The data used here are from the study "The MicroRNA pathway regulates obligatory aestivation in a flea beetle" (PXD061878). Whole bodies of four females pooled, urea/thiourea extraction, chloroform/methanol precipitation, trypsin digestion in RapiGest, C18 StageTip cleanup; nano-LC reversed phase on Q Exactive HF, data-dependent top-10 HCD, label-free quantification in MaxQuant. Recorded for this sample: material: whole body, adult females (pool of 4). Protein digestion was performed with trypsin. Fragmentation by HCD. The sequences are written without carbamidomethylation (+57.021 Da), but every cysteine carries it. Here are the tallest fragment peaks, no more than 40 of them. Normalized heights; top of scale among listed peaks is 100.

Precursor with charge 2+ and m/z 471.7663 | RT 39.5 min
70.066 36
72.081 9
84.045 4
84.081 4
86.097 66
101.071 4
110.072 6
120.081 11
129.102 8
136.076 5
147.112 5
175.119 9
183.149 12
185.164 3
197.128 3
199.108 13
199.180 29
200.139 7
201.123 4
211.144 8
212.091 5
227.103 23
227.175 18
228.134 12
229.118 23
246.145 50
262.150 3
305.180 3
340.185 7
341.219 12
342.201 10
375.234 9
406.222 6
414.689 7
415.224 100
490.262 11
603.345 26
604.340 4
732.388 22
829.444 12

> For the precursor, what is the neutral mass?
Neutral mass = 2 × (m/z − 1.00728) = 941.518 Da.

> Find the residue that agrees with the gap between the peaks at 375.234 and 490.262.
Between the peaks lies a gap of 115.028, matching aspartate (D), for which the residue mass is 115.027.

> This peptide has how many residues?
Peptide length = 8 residues.

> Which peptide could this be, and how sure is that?
LPELDLSR (prob. 0.99)

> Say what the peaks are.
y1 175.119
y2 262.150
y3 375.234
y4 490.262
y5 603.345
y6 732.388
y7 829.444
y7²⁺ 415.224
b2 211.144
b3 340.185
y7-H2O²⁺ 406.222
a2 183.149
int. PE-CO 199.108
int. LS 201.123
int. PE 227.103
int. LD 229.118
int. LDL 342.201
immonium P 70.066
immonium E-H2O 84.045
immonium L/I 86.097

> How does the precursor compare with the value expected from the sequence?
The m/z calculates to 471.7664, so the error is -0.2 ppm.

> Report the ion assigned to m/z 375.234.
m/z 375.234 is identified as y3, representing the last 3 residues (LSR), charge 1+.

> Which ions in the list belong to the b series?
b2 and b3.

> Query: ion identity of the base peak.
The peak at m/z 415.224 belongs to y7²⁺, i.e. the last 7 residues (PELDLSR), charge 2+.